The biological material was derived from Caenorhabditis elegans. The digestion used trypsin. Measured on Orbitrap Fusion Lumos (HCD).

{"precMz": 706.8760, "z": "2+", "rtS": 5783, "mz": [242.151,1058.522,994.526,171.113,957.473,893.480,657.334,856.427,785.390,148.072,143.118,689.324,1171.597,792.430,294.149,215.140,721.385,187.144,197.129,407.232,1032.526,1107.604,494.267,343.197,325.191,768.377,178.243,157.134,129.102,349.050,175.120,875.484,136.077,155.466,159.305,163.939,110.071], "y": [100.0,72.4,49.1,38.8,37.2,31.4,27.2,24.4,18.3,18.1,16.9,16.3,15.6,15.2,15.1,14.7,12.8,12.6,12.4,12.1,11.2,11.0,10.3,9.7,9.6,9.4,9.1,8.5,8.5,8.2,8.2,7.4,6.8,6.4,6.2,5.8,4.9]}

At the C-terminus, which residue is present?
That is lysine (K).

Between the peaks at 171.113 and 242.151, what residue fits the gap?
The separation is 71.038, consistent with alanine (A) at residue mass 71.037.

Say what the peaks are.
294.149: y(2) +M(ox)K, 407.232: y(3) +L, 494.267: y(4) +S, 657.334: y(5) +Y, 785.390: y(6) +Q, 856.427: y(7) +A, 957.473: y(8) +T, 1058.522: y(9) +T, 1171.597: y(10) +L, 171.113: b(2) +GL, 242.151: b(3) +A, 129.102: y(1)-H2O, 721.385: y(6)-CH4SO, 792.430: y(7)-CH4SO, 893.480: y(8)-CH4SO, 994.526: y(9)-CH4SO, 1107.604: y(10)-CH4SO, 143.118: a(2), 187.144: int LT-CO, 197.129: int LT-H2O, 215.140: int LT, 136.077: imm. Y

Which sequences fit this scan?
1. GLALTTAQYSLM(ox)K (0.99)

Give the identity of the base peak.
What appears at m/z 242.151 is b(3), namely the first 3 residues (GLA), charge 1+.

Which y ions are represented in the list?
y2, y3, y4, y5, y6, y7, y8, y9 and y10.

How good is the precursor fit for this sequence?
By calculation the m/z is 706.8763, which means an error of -0.5 ppm.